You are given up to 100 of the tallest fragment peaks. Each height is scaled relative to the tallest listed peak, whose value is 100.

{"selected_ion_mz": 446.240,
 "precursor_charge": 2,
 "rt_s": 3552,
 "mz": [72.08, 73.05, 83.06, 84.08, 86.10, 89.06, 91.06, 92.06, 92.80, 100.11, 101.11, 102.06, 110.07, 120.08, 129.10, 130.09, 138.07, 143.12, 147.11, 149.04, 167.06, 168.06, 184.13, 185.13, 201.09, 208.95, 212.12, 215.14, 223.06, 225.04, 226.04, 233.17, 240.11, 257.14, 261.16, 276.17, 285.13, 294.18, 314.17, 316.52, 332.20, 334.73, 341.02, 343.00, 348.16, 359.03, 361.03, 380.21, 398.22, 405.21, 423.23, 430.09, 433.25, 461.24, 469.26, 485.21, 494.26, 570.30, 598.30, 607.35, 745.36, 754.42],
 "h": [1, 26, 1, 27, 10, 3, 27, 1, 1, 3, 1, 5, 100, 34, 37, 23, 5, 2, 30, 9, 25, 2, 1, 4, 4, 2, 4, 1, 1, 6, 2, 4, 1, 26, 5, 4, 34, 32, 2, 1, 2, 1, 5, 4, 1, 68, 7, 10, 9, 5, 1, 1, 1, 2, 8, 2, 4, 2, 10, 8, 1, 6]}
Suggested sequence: LFAHEFK
Est. probability: 95%
Bonds covered: 5 of 6
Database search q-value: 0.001
Measured neutral mass: 890.465 Da
Annotated peaks: 147.11 [y_1], 294.18 [y_2], 423.23 [y_3], 261.16 [b_2], 332.20 [b_3], 469.26 [b_4], 598.30 [b_5], 745.36 [b_6], 129.10 [y_1-H2O], 130.09 [y_1-NH3], 276.17 [y_2-H2O], 405.21 [y_3-H2O], 233.17 [a_2], 570.30 [a_5], 485.21 [internal FAHE], 84.08 [imm(K-NH3)], 86.10 [imm(L/I)], 101.11 [imm(K)], 102.06 [imm(E)], 110.07 [imm(H)], 120.08 [imm(F)]

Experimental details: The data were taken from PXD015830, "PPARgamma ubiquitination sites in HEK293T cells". organism=Homo sapiens. Recorded for this sample: strain: HEK293T. Proteins were cut into peptides with trypsin. The instrument in this experiment was Q Exactive.